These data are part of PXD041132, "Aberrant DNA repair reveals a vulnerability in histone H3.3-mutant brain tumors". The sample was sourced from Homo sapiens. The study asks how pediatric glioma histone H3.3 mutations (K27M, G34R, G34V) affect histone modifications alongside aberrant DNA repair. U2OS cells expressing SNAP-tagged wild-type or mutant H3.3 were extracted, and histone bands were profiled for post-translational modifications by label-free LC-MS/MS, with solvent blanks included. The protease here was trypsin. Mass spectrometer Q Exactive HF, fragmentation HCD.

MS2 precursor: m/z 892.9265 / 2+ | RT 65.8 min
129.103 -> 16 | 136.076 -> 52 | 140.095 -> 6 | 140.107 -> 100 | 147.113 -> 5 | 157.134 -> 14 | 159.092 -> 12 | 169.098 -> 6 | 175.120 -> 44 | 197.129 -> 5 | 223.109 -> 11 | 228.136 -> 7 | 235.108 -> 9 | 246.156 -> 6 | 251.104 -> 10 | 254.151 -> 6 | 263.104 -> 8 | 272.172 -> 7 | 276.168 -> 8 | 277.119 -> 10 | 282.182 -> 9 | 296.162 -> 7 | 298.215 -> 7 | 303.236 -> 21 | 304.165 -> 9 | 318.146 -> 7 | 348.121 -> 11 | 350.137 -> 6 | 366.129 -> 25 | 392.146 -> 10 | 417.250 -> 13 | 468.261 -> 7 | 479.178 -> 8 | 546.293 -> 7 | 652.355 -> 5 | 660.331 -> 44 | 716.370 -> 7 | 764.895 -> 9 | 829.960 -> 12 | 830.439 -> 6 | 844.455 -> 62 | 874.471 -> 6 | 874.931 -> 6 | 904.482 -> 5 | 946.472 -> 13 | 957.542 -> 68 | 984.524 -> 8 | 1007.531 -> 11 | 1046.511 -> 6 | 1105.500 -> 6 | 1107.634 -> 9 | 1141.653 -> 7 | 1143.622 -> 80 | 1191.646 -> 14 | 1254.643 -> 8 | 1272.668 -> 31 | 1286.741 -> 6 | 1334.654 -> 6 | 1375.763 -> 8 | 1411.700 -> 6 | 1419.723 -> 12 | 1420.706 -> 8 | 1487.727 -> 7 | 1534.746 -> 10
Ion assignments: 136.076 = immonium Y; 159.092 = immonium W; 175.120 = y1+; 223.109 = a2+; 235.108 = internal DF-CO; 251.104 = b2+; 263.104 = internal DF; 277.119 = internal FE; 298.215 = internal LK[Propionyl]; 304.165 = y2+; 348.121 = b3-H2O+; 350.137 = internal SDF; 366.129 = b3+; 392.146 = internal DFE; 417.250 = y3+; 479.178 = internal SDFE; 546.293 = y4+; 660.331 = y5+; 844.455 = y6+; 957.542 = y7+; 1143.622 = y8+; 1254.643 = y9-H2O+; 1272.668 = y9+; 1419.723 = y10+; 1534.746 = y11+
Best candidate: YSDFEWLK[Propionyl]NELER
How sure: 0.90
Runners-up: nothing close
PTMs: propionylation on K8
Formula: C82H117N19O26
Precursor mass error: -1.8 ppm
Cleavages seen: 11 of 12
Stretches of unproven order: Y1-S2